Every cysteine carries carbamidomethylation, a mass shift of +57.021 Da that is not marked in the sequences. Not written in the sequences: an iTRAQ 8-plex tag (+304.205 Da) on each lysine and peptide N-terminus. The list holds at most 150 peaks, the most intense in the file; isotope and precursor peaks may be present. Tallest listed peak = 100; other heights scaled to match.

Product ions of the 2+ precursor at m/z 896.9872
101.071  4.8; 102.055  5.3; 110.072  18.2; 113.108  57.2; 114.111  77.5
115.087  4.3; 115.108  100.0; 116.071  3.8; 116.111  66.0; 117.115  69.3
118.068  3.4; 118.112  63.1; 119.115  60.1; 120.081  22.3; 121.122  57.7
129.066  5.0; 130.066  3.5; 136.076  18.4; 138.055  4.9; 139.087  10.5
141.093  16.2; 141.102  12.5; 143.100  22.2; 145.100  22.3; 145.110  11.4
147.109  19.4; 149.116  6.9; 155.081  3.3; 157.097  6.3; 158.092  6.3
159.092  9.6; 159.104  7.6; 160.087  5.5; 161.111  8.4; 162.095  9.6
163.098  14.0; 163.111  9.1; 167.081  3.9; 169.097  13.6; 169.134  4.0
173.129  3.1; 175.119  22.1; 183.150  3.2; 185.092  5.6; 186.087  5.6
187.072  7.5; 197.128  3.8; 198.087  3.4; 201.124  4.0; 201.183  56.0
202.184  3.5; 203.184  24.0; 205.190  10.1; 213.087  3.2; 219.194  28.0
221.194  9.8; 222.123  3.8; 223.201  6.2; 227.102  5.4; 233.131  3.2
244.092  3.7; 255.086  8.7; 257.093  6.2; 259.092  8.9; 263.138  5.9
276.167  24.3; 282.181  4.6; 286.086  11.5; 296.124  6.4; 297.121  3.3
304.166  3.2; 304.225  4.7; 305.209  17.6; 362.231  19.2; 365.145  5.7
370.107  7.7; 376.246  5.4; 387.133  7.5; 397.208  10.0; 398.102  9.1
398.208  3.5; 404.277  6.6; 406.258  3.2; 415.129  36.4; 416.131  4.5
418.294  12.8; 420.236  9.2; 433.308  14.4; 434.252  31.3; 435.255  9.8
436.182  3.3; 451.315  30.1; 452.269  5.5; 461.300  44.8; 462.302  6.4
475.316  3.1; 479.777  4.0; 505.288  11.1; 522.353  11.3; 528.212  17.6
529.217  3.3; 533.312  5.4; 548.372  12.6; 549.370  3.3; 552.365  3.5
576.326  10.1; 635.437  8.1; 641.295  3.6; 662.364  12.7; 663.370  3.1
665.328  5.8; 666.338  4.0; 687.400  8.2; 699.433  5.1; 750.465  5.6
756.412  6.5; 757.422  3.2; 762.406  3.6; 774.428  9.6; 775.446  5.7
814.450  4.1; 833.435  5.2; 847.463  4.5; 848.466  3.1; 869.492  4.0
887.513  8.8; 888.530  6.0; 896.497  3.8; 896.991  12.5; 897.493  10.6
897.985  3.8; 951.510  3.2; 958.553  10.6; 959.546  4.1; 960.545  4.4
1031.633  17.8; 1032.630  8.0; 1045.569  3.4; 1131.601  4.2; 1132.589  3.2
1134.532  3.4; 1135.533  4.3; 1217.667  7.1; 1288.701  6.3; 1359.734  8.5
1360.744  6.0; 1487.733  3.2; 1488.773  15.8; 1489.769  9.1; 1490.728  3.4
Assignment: EAAWAISNLTISGR, 0.75
Identified fragments: immonium E at 102.055; reporter at 113.108; reporter at 114.111; reporter at 115.108; reporter at 116.111; reporter at 117.115; reporter at 118.112; reporter at 119.115; reporter at 121.122; y1-17 at 158.092; immonium W at 159.092; y1 at 175.119; a1 at 406.258; b1 at 434.252; b1 M+1 at 435.255; b2 at 505.288; y5 at 533.312; b3 at 576.326; b4 at 762.406; b5 at 833.435; y8 at 847.463; y8 M+1 at 848.466; parent(2+) at 896.991; parent(2+) M+1 at 897.493; y9 at 960.545; y11 at 1217.667; y12 at 1288.701; y13 at 1359.734; y13 M+1 at 1360.744

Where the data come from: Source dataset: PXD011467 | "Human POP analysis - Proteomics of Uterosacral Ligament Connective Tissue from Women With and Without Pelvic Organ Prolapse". The material is from Homo sapiens. The peptides result from digestion with trypsin. The data come from Q Exactive.